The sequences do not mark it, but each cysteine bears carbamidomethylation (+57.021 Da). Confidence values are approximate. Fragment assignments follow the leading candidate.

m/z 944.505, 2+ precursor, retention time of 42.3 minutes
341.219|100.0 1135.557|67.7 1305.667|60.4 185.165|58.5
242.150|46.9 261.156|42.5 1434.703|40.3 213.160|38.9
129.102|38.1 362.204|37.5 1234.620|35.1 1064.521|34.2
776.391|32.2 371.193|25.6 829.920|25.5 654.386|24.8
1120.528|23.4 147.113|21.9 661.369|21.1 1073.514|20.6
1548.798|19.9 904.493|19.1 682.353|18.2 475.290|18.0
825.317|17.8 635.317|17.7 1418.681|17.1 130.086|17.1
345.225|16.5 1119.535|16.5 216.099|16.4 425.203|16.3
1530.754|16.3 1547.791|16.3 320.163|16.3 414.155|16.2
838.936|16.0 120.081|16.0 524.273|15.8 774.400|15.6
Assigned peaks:
147.113,y1
261.156,y2
362.204,y3
475.290,y4
661.369,y5
776.391,y6
904.493,y7
1064.521,y8
1135.557,y9
1234.620,y10
1305.667,y11
1434.703,y12
1547.791,y13
774.400,y13²⁺
213.160,b2
341.219,b3
654.386,b6
129.102,y1-H2O
130.086,y1-NH3
1530.754,y13-NH3
829.920,y14-NH3²⁺
185.165,a2
216.099,int(TN)
242.150,int(LQ)
371.193,int(QLE)
1548.798,y13 13C
Possible identities: {"VLQLEAVACKDWLTNK": 0.99}
PTMs: only the fixed ones
Elemental formula: C84H138N22O25S
Share of listed intensity explained: 78%

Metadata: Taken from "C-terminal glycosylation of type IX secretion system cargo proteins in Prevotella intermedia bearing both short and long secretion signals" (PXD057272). The sample originates from Prevotella intermedia ATCC 25611 = DSM 20706. Conditions of this sample: strain: ATCC 25611; medium: brain-heart infusion and tryptic soy broth with hemin, vitamin K and cysteine; time: 24 h growth. Digestion of the proteins employed trypsin. Data acquired on Orbitrap Fusion Lumos.